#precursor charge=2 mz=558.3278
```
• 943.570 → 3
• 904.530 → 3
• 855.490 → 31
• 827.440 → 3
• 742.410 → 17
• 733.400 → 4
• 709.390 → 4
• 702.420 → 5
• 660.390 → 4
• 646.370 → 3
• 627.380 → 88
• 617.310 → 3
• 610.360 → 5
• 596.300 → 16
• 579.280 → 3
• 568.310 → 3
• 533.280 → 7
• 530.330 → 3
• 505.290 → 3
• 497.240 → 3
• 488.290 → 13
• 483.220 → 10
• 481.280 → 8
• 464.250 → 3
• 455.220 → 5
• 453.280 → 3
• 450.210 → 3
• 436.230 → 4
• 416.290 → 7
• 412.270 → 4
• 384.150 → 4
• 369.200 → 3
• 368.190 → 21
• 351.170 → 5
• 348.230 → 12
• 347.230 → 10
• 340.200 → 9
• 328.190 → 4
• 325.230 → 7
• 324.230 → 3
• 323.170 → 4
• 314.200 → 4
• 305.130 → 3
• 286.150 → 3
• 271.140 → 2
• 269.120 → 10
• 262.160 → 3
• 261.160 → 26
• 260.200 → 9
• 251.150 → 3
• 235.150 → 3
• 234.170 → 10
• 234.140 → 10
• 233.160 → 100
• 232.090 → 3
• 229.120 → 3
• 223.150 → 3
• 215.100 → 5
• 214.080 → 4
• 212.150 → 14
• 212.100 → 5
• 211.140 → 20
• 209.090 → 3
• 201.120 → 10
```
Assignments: -
Best hit: no reliable match
Precursor neutral mass: 1114.641 Da

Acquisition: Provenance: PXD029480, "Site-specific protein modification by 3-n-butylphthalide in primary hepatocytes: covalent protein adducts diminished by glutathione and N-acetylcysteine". This one is from Rattus norvegicus. The study compares the hepatotoxicity of 3-n-butylphthalide and its major metabolites in primary human and rat hepatocytes, and maps covalent protein adducts formed by the reactive metabolite 3-OH-NBP. It also tests whether glutathione or N-acetylcysteine reduces these adducts. The single deposited run appears to be a control sample from rat hepatocytes. Protease: trypsin. MS/MS acquired on Q Exactive HF-X.